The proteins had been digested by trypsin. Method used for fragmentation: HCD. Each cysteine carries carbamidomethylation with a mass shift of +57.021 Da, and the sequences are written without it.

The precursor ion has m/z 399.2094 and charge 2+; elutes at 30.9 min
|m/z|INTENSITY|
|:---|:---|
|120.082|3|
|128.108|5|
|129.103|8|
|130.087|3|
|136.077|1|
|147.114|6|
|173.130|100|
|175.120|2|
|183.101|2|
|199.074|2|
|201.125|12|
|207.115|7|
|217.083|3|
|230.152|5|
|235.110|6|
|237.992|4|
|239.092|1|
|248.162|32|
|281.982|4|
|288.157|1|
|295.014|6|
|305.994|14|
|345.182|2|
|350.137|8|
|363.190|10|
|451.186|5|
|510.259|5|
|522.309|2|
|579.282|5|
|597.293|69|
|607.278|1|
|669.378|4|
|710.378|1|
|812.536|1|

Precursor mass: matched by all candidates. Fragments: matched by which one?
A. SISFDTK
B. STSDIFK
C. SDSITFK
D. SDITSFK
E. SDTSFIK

(A)

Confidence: 99%
Matched peaks: 147.11 is y1 | 248.16 is y2 | 363.19 is y3 | 510.26 is y4 | 597.29 is y5 | 710.38 is y6 | 201.13 is b2 | 288.16 is b3 | 129.10 is y1-H2O | 130.09 is y1-NH3 | 230.15 is y2-H2O | 345.18 is y3-H2O | 579.28 is y5-H2O | 173.13 is a2 | 199.07 is int(DT-H2O) | 207.12 is int(SF-CO) | 217.08 is int(DT) | 235.11 is int(SF) | 350.14 is int(SFD) | 451.19 is int(SFDT) | 120.08 is imm F